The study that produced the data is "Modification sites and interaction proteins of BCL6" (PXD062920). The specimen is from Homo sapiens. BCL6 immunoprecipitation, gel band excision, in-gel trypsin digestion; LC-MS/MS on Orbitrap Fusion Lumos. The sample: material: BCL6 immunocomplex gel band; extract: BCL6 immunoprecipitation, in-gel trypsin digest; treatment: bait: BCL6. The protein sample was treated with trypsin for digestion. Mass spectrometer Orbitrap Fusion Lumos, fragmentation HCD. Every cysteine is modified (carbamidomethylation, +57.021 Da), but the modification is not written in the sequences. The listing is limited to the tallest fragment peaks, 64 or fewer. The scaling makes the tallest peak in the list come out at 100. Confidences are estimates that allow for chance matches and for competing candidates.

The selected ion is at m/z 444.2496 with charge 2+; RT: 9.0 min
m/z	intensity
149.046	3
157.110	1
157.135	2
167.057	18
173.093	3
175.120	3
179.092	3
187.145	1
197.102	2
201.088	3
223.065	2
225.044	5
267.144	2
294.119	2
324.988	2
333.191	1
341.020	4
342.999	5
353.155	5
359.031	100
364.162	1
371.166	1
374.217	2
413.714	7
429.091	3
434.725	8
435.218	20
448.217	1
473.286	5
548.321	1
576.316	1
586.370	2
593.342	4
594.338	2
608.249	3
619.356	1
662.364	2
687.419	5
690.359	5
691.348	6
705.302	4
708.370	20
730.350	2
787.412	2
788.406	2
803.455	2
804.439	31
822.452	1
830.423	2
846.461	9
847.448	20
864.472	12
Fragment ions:
157.110  y1-H2O
173.093  a2
175.120  y1
201.088  b2
374.217  y3
473.286  y4
586.370  y5
687.419  y6
Shortlist:
#1 AETLVQAR (90%)
Theoretical neutral mass: 886.4872 Da | Intensity explained: 7% | From protein: POU domain, class 5, transcription factor 1 (POU5F1, Q01860) | Precursor neutral mass: 886.485 Da | Order taken from the database: A1-E2, Q6-A7